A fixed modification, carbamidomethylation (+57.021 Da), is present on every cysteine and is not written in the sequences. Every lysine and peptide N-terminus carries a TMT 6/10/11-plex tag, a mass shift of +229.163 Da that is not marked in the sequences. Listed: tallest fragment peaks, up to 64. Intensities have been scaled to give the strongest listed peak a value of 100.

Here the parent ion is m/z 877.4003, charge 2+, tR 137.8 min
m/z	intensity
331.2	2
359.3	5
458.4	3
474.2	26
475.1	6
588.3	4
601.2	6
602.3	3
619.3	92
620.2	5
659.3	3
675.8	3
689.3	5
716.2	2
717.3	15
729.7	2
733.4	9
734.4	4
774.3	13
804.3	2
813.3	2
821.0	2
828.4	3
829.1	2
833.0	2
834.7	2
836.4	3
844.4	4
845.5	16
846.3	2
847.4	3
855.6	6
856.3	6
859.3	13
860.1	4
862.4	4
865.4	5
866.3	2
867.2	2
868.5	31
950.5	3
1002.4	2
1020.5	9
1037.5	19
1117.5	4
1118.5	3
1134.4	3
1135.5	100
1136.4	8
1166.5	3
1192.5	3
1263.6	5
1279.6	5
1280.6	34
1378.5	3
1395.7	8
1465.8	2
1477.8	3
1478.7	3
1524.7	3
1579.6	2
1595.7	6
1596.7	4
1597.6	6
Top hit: EDNEGVFN[Deamidated]GSWGGR - almost certain, 99%
Modified residues: deamidation on N8
Elemental formula: C72[13C]4H109N20[15N]O27
Monoisotopic mass: 1752.7906 Da
Bond coverage: 11 of 13
Species: Rattus norvegicus
Precursor neutral mass: 1752.786 Da
Stretches of unproven order: V6-F7
Ion assignments: 1135.5 b8 | 619.3 y6 | 1280.6 y12 | 868.5 p-H2O++ | 474.2 b2 | 1037.5 y10 | 845.5 a6 | 717.3 b4 | 774.3 b5 | 1020.5 b7 | 1395.7 y13 | 1136.4 b8 13C | 601.2 y6-H2O | 1279.6 b10 | 359.3 b1 | 1263.6 y12-NH3 | 689.3 a4 | 620.2 y6 13C | 588.3 b3 | 1117.5 b8-H2O | 1166.5 y11 | 1192.5 b9 | 1378.5 y13-NH3 | 1465.8 b11 | 1579.6 b13 | 331.2 a1 | 1002.4 b7-H2O

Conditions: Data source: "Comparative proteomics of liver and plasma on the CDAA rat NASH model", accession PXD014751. The sample was prepared from Rattus norvegicus. Conditions of this sample: strain: Han Wistar (RjHan:WI); time: 12 weeks on diet; diet: CDAA and CSAA animals mixed in one TMT plex. The proteins had been digested by trypsin. MS/MS on Orbitrap Fusion Lumos, fragmentation by CID. Fragments were measured at unit resolution, so match them within 0.5 m/z.